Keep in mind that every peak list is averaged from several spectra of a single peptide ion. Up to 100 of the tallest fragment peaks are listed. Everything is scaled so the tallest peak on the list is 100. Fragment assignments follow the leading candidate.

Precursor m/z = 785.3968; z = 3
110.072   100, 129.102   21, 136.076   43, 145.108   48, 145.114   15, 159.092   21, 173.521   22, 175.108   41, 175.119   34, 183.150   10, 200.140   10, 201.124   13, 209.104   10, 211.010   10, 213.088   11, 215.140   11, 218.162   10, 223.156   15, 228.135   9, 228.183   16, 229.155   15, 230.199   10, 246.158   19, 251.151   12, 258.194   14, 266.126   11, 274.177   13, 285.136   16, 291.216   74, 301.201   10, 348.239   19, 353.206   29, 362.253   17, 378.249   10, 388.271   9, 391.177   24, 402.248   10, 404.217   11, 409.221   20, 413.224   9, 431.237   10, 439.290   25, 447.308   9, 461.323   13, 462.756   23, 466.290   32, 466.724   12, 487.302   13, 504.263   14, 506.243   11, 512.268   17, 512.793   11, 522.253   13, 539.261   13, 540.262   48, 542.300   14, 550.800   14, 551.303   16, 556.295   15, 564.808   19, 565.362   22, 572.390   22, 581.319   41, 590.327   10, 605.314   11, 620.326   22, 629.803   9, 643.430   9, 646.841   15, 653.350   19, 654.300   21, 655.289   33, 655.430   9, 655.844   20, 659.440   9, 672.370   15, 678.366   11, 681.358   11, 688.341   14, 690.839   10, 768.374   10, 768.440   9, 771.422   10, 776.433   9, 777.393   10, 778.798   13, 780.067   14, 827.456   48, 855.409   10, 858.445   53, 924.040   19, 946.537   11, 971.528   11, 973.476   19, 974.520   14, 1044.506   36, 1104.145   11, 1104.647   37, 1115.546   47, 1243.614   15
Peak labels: y1 +R (175.119) | y3 +QQ (431.237) | y5 +QE (688.341) | y7 +GI (858.445) | y8 +D (973.476) | y9 +A (1044.506) | y10 +A (1115.546) | y11 +Q (1243.614) | y12(2+) +H (690.839) | b2 +(itraq4)-AH (353.206) | b3 +I (466.290) | b4 +V (565.362) | b6 +FD (827.456) | b7 +F (974.520) | b8(2+) +H (556.295) | b9(2+) +Q (620.326) | b10(2+) +A (655.844) | b13(2+) +ADG (777.393) | y3-18 (413.224) | b4-18(2+) (274.177) | b10-18(2+) (646.841) | b13-18(2+) (768.374) | a7 (946.537) | H immonium (110.072) | whole tag (145.108)
Possible peptides:
#1 (itraq4)-AHIVFDFHQAADGIQEQQR, 99%
Modified residues: an iTRAQ 4-plex tag on the N-terminus; Calculated monoisotopic mass: 2353.1685 Da; Backbone bonds with an ion: 14 of 18; Stretches of unproven order: A1-H2, F5-D6, Q15-E16

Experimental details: Derived from Plasmodium falciparum. Fragmented by HCD.